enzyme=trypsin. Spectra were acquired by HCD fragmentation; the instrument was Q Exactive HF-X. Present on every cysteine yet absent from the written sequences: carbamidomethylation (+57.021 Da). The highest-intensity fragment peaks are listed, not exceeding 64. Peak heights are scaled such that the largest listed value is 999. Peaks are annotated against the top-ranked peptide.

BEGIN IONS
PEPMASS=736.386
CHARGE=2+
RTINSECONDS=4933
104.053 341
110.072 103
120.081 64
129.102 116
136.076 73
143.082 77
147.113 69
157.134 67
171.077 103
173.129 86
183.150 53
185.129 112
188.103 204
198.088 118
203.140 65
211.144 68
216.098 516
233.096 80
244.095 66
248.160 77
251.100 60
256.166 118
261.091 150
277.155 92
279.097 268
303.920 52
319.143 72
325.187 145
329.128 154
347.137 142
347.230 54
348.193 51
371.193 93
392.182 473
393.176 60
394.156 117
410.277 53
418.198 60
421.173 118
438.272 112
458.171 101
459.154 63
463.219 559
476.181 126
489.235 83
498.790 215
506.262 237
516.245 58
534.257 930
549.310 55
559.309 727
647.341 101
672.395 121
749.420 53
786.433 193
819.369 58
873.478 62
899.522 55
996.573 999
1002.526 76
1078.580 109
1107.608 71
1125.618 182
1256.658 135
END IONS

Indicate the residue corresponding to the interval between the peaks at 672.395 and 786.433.
The distance between the peaks is 114.038, which fits the residue mass of asparagine (N), 114.043.

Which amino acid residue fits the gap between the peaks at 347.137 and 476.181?
Observed difference: 129.044. Matching residue: glutamate (E). Residue mass: 129.043.

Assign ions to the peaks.
  147.11 y1
  248.16 y2
  347.23 y3
  559.31 y5
  672.40 y6
  786.43 y7
  899.52 y8
  996.57 y9
  498.79 y9^2
  1125.62 y10
  1256.66 y11
  216.10 b2
  347.14 b3
  476.18 b4
  129.10 y1-18
  1107.61 y10-18
  198.09 b2-18
  329.13 b3-18
  458.17 b4-18
  459.15 b4-17
  188.10 a2
  319.14 a3
  183.15 PL-28 internal
  211.14 PL internal
  233.10 TM internal
  261.09 ME internal
  325.19 PLN internal
  438.27 PLNI internal
  104.05 imm(M)

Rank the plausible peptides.
NTMEPLNIPDVTK (90%)

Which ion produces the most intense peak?
The peak at m/z 996.573 is y9: the last 9 residues (PLNIPDVTK), charge 1+.

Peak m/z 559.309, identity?
The signal at m/z 559.309 is annotated y5: the last 5 residues (PDVTK), charge 1+.

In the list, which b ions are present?
b2, b3 and b4.

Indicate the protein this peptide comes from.
cGMP-specific 3',5'-cyclic phosphodiesterase (Pde5a, Q8CG03), residues 407 to 419.